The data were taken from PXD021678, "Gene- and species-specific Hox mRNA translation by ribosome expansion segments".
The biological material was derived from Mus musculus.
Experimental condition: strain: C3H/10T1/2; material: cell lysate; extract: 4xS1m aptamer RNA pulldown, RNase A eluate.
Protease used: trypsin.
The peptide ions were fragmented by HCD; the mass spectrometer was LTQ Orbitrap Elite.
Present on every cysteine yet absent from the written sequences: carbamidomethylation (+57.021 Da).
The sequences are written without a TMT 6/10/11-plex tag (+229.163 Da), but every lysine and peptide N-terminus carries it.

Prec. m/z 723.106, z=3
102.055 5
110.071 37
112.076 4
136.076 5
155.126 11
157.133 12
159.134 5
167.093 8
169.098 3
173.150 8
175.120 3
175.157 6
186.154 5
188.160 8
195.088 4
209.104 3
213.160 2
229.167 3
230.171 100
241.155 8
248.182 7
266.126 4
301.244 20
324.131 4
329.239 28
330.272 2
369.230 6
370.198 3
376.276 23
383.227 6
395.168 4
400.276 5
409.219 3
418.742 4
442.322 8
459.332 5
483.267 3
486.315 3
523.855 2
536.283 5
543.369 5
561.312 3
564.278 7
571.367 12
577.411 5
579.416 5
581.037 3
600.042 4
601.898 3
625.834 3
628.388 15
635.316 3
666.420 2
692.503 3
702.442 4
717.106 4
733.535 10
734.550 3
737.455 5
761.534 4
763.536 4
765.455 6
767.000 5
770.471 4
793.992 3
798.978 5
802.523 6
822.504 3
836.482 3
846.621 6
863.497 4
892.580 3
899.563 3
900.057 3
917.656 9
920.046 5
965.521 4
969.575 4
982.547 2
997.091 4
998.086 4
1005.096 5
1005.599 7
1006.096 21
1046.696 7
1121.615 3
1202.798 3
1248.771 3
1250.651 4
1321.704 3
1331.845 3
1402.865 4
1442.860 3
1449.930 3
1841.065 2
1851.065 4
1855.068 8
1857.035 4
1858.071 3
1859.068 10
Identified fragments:
  230.171 tag ion
  376.276 y1
  733.535 y2
  917.656 y4
  1046.696 y5
  846.621 y3
  459.332 y4^2
  136.076 Imm-Y
  102.055 Imm-E
  1250.651 b8
  1851.065 y11
  717.106 prec-H2O^3
  561.312 b7^2
  1121.615 b7
  625.834 b8^2
  523.855 y5^2
Possible identities:
- SYRLGWEEALKK 0.30
Neutral mass: 2166.296 Da